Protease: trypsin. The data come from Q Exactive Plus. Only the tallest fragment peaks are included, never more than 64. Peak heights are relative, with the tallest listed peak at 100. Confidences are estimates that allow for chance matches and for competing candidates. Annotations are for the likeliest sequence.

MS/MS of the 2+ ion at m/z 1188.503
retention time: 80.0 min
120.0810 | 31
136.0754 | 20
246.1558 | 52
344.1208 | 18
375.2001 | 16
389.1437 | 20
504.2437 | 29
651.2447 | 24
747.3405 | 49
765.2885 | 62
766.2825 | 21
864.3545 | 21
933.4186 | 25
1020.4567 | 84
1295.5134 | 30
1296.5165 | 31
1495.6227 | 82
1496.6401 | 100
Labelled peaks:
| m/z | ion |
|---|---|
| 246.1558 | y2 +AR |
| 375.2001 | y3 +E |
| 504.2437 | y4 +E |
| 747.3405 | y6 +GW |
| 933.4186 | y7 +W |
| 1020.4567 | y8 +S |
| 1295.5134 | y10 +C(+57.02)D |
| 1495.6227 | y12 +SL |
| 389.1437 | b3-H2O |
| 651.2447 | b5-NH3 |
| 765.2885 | b6-NH3 |
| 864.3545 | b7-NH3 |
| 120.0810 | Imm-F |
| 136.0754 | Imm-Y |
| 1296.5165 | y10 isotope |
Match: QYDFNNVSLC(+57.02)DSWGWEEAR
Certainty: strong
Not ruled out: n/a
Precursor neutral mass: 2374.991 Da
Order not shown by the fragments: Q1-V7, S8-L9, C10-D11, G14-W15, A18-R19